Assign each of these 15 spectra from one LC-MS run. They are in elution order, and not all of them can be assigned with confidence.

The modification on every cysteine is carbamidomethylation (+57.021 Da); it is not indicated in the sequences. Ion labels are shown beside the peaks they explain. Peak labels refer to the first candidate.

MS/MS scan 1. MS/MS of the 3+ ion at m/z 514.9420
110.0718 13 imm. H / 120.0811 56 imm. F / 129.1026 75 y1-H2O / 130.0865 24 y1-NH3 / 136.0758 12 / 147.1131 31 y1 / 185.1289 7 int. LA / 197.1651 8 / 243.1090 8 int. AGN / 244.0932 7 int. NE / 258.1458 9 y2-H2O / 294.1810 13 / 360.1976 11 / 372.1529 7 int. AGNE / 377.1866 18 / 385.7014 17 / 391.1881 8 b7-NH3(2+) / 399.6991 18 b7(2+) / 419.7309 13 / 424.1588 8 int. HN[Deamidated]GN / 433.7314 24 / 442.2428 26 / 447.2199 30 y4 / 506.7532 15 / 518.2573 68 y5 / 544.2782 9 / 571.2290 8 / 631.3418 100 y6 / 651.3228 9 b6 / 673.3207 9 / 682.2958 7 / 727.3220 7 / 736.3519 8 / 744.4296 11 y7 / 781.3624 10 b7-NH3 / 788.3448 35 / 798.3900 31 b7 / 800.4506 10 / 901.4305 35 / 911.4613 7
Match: VKHN[Deamidated]GNFILAGNEK with an M+1 precursor
ID confidence: 85%
Not ruled out: VKHNGN[Deamidated]FILAGNEK with an M+1 precursor - 5%
PTMs: deamidation on N4
Backbone bonds with an ion: 6 of 13
Protein: K/Mg/Cd/Cu/Zn/Na/Ca/Na/H-transporting P-type ATPase (CD630_03130, Q18D50)
Neutral mass: 1541.804 Da (M+1 peak)

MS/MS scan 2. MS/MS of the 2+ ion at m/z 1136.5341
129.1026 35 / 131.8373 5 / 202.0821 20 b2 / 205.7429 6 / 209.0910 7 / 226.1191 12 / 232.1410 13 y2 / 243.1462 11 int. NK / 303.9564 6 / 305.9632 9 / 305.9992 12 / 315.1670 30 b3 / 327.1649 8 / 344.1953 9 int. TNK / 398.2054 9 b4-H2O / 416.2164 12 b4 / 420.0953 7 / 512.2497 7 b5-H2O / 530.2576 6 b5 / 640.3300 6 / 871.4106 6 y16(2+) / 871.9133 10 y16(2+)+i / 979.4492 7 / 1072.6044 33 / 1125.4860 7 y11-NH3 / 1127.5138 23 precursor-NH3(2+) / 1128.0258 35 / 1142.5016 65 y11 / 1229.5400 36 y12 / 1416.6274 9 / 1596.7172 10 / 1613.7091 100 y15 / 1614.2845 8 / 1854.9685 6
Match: NSLTNKPTWSPMGSSANHEGR with an M+1 precursor
ID confidence: 90%
PTMs: none
Backbone bonds with an ion: 8 of 20
Protein: Coenzyme A disulfide reductase (CoA-disulfide reductase) (CoADR) (CD630_17970, Q187A7)
Neutral mass: 2271.054 Da (M+1 peak)

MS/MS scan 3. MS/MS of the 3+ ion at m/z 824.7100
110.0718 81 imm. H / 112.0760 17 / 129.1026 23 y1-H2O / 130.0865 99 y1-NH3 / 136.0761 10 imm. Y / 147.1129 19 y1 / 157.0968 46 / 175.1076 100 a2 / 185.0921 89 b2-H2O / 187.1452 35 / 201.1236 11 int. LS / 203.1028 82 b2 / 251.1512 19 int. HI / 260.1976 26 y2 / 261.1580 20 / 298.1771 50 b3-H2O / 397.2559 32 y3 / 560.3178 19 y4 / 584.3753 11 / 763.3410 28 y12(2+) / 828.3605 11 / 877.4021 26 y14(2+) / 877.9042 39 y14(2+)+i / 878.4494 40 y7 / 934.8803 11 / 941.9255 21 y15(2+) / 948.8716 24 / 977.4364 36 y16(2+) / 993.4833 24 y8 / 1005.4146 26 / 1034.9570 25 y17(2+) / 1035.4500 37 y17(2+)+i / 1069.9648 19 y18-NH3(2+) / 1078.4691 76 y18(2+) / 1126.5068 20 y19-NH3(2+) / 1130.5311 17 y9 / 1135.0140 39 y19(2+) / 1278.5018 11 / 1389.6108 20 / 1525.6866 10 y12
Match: TTLSDAEVEHEEHDGNFYHIK with an M+1 precursor
ID confidence: 99%
PTMs: none
Backbone bonds with an ion: 14 of 20
Protein: Valine--tRNA ligase (valS, Q180A1)
Neutral mass: 2471.108 Da (M+1 peak)

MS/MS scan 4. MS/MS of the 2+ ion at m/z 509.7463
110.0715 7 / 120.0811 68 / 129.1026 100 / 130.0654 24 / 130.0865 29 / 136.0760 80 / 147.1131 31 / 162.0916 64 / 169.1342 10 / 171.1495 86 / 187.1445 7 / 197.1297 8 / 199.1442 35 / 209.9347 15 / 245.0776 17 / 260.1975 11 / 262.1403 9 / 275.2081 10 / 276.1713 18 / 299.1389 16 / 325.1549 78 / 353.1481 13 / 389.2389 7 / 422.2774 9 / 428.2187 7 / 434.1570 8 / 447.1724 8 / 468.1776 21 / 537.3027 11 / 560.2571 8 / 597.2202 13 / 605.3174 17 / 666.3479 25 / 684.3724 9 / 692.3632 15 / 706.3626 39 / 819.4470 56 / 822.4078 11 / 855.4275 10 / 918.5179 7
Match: no reliable match
Neutral mass: 1017.478 Da

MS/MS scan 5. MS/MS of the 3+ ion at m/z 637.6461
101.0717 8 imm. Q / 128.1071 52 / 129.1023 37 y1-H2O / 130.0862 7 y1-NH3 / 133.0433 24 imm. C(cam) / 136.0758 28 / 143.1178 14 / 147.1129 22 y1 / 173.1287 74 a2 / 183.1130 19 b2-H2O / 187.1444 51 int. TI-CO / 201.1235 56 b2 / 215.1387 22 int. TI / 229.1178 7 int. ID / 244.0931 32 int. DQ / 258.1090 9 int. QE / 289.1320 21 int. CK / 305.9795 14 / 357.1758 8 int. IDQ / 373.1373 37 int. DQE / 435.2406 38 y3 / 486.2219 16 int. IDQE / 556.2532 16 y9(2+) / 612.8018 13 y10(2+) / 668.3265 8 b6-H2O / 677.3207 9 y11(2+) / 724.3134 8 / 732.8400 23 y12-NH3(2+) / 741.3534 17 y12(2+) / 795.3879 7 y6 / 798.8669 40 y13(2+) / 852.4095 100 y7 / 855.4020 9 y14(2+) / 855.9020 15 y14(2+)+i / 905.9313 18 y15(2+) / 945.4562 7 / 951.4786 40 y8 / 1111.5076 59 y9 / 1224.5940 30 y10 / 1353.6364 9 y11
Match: VTIDQELCVGCTVCKK with an M+1 precursor
ID confidence: 99%
PTMs: only the fixed ones
Backbone bonds with an ion: 12 of 15
Protein: Ion-translocating oxidoreductase complex subunit B (rnfB, Q18B01)
Neutral mass: 1909.916 Da (M+1 peak)

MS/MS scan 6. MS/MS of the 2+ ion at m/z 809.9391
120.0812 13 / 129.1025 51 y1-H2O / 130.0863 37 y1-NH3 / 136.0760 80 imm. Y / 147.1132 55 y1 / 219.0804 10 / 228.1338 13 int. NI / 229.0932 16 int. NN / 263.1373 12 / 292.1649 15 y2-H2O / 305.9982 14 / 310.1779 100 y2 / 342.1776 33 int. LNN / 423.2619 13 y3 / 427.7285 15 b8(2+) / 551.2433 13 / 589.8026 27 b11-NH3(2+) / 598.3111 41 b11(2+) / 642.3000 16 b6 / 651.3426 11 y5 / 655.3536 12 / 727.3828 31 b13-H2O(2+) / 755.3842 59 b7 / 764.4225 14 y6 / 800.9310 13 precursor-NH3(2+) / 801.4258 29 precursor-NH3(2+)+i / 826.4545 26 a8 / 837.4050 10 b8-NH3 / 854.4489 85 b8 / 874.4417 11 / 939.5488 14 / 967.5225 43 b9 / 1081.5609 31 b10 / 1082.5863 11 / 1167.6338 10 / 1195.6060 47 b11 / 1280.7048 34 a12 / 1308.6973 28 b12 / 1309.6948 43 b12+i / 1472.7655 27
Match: RDANANIVLNNLYK with an M+1 precursor
ID confidence: 99%
PTMs: none
Backbone bonds with an ion: 8 of 13
Protein: DNA gyrase subunit A (gyrA, Q18C90)
Neutral mass: 1617.864 Da (M+1 peak)

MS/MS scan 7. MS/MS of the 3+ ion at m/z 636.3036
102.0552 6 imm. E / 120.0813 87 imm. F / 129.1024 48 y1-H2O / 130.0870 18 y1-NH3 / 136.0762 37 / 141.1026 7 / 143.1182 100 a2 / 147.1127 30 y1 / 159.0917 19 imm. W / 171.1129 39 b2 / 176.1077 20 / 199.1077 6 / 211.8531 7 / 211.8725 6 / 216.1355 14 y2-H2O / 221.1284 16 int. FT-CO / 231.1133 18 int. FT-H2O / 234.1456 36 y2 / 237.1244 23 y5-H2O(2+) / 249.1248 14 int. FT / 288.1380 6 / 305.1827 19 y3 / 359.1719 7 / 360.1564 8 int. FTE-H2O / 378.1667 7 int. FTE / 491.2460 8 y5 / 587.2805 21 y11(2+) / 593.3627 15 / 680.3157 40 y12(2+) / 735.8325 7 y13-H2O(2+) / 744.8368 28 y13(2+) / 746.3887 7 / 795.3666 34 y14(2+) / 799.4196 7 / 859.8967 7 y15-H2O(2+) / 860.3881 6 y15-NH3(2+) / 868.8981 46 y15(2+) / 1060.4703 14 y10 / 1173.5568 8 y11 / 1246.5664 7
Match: AVFTEWLDSRND[Dehydrated]GEASK
ID confidence: 40%
Not ruled out: AVFTEWLD[Dehydrated]SRNDGEASK - 40%; AVFTEWLDS[Dehydrated]RNDGEASK - 10%
Positional isomers that this scan does not fully resolve.
Protein: Pyruvate:ferredoxin oxidoreductase (pfo, Q183B6)
Neutral mass: 1905.889 Da

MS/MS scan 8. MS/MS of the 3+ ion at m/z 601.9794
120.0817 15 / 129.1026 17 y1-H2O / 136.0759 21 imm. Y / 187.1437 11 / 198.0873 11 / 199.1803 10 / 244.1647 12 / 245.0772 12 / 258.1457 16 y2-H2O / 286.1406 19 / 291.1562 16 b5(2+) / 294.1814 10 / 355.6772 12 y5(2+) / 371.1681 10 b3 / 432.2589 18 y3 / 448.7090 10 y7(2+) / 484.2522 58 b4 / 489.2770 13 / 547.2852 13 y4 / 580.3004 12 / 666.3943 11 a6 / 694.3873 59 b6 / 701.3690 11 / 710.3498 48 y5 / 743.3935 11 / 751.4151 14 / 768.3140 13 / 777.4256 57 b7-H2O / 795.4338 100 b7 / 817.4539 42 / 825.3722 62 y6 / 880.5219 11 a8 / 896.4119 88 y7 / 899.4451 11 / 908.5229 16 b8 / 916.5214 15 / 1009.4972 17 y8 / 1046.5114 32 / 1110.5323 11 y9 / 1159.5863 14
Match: [Formyl]-GERIPLTIADYDREK
ID confidence: 85%
Not ruled out: something unlisted - 15%
PTMs: formylation on the N-terminus
Backbone bonds with an ion: 10 of 14
Protein: Ferredoxin--NADP(+) reductase subunit alpha (CD630_15360, Q18C55)
Neutral mass: 1802.916 Da

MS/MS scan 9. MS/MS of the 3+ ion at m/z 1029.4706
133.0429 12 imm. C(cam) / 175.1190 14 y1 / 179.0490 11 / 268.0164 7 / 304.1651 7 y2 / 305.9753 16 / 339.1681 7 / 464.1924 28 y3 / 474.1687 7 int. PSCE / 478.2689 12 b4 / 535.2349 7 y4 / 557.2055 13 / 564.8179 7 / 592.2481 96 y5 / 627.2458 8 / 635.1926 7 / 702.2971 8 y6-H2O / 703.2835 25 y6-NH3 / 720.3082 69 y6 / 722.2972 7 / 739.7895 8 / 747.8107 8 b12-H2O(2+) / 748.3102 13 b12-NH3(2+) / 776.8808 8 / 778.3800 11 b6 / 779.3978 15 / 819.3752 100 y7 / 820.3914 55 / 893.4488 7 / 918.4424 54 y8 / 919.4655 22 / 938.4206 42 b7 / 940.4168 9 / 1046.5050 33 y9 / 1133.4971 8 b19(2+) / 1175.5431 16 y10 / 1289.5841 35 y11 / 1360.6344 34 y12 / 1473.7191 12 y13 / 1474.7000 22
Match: KSYVNWCPSCETVLANEQVVQGACER with an M+2 precursor
ID confidence: 99%
PTMs: only the fixed ones
Backbone bonds with an ion: 16 of 25
Protein: Leucine--tRNA ligase (leuS, Q182K8)
Neutral mass: 3085.390 Da (M+2 peak)

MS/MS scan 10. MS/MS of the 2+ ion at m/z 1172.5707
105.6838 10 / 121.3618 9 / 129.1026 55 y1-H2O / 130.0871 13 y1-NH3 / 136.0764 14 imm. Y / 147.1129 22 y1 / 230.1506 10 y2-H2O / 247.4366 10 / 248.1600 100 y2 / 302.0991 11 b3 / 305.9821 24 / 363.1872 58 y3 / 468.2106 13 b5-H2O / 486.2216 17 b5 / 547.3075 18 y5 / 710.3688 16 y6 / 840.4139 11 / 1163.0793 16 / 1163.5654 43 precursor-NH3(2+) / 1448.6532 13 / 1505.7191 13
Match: EGDIAIVGDRYDSIEYAIDTK with an M+1 precursor
ID confidence: 90%
PTMs: none
Backbone bonds with an ion: 7 of 20
Protein: inorganic diphosphatase (ppaC, Q18D73)
Neutral mass: 2343.127 Da (M+1 peak)

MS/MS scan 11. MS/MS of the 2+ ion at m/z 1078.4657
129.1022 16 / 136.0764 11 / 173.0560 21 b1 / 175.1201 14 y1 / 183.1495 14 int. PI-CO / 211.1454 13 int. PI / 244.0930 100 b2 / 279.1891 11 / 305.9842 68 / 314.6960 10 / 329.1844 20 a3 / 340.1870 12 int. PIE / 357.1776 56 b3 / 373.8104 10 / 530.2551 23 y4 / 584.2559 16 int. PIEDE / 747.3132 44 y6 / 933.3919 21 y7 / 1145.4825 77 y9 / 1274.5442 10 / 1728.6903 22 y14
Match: [Carbamyl]-EAIAPIEDEPDWGCPEER
ID confidence: 90%
PTMs: carbamylation on the N-terminus
Backbone bonds with an ion: 9 of 17
Protein: Bifunctional carbon monoxide dehydrogenase/acetyl-CoA synthase, subunit delta (CD630_07250, Q189S1)
Neutral mass: 2154.917 Da

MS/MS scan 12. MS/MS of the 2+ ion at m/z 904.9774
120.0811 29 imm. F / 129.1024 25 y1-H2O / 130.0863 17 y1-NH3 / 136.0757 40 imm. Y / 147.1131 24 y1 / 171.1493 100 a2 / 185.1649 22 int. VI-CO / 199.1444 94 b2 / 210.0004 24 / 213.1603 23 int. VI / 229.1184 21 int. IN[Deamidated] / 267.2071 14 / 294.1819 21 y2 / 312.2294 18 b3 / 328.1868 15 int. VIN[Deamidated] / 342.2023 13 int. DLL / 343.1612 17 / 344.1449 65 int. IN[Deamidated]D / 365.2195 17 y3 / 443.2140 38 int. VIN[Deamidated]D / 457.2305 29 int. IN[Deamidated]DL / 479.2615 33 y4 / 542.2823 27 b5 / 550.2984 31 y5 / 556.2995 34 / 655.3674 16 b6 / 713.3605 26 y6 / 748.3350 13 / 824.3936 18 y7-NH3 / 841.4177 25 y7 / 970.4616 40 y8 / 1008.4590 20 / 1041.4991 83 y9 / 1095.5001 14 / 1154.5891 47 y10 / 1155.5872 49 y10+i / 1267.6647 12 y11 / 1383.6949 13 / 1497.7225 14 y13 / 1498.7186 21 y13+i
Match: VVIN[Deamidated]DLLAEQYANAFK
ID confidence: 90%
PTMs: deamidation on N4
Backbone bonds with an ion: 13 of 15
Neutral mass: 1807.940 Da

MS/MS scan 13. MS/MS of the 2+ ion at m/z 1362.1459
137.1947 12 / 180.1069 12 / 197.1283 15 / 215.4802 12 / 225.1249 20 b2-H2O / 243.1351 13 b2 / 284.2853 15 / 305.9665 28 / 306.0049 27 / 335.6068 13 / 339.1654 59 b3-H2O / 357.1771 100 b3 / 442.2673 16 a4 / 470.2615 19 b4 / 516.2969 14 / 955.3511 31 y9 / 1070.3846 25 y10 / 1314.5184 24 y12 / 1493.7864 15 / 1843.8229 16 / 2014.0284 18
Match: ELNIPTIVSLN[Deamidated]TIMIDGTGMCGGCR
ID confidence: 85%
Not ruled out: ELNIPTIVSLNTIMIDGTGMCGGCR with an M+1 precursor - 5%
Deamidation and a 13C precursor both add about 1 Da.
PTMs: deamidation on N11
Backbone bonds with an ion: 6 of 24
Protein: Ferredoxin--NADP(+) reductase subunit alpha (CD630_15360, Q18C55)
Neutral mass: 2722.277 Da

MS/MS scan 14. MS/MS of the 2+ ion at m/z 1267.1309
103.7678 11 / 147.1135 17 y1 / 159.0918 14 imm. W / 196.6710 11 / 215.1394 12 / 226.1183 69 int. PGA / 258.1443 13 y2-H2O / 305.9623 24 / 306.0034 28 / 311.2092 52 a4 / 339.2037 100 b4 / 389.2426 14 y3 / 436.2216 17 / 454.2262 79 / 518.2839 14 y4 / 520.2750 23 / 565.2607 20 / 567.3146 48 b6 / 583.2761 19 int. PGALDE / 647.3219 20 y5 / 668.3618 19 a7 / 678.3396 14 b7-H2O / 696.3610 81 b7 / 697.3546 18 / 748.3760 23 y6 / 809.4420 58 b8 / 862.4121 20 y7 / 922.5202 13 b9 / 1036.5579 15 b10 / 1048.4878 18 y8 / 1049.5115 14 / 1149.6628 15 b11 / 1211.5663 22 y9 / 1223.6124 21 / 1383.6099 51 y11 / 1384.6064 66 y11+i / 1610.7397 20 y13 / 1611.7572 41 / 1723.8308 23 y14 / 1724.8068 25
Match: LPGALDEIINLGDYWNTEELEK with an M+1 precursor
ID confidence: 99%
PTMs: none
Backbone bonds with an ion: 15 of 21
Protein: ATP/GTP-binding protein (CD630_32980, Q180E2)
Neutral mass: 2532.247 Da (M+1 peak)

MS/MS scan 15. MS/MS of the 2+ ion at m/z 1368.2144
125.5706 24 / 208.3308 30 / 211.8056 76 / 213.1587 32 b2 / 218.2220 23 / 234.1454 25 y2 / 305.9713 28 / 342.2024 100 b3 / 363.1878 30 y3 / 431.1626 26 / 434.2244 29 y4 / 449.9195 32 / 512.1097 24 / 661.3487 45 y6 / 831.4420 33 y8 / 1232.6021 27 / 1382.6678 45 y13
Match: VLEVNGDTALVQLFESSTGINLAESK with an M+1 precursor
ID confidence: 85%
Not ruled out: something unlisted - 15%
PTMs: none
Backbone bonds with an ion: 8 of 25
Protein: V-type ATP synthase beta chain (atpB, Q184E3)
Neutral mass: 2734.414 Da (M+1 peak)

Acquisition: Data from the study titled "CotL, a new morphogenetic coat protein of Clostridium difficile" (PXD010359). Biological source: Clostridioides difficile 630. The sample: strain: 630; material: spores; extract: total spore proteins, urea 8 M. Peptides were generated by digestion with trypsin. The instrument was Q Exactive HF, and the fragmentation method was HCD.